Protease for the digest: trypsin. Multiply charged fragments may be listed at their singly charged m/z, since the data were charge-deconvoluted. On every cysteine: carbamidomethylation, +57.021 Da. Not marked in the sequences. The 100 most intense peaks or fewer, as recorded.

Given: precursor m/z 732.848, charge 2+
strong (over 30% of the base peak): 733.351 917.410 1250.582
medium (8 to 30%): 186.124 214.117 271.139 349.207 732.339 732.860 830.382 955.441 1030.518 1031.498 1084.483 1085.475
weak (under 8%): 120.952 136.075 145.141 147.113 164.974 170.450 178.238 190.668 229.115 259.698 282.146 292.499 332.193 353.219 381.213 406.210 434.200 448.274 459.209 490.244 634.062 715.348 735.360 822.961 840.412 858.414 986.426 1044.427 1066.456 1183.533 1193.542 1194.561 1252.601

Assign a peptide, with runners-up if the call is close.
(-17.03)-QAVVEDNDYVTTK
Confidence: 99%

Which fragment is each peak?
136.08 = Imm-Y, 147.11 = y1, 282.15 = b3, 349.21 = y3, 353.22 = a4, 381.21 = b4, 448.27 = y4, 840.41 = y7, 955.44 = y8, 1066.46 = y9-H2O, 1084.48 = y9, 1183.53 = y10

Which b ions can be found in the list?
b3 and b4.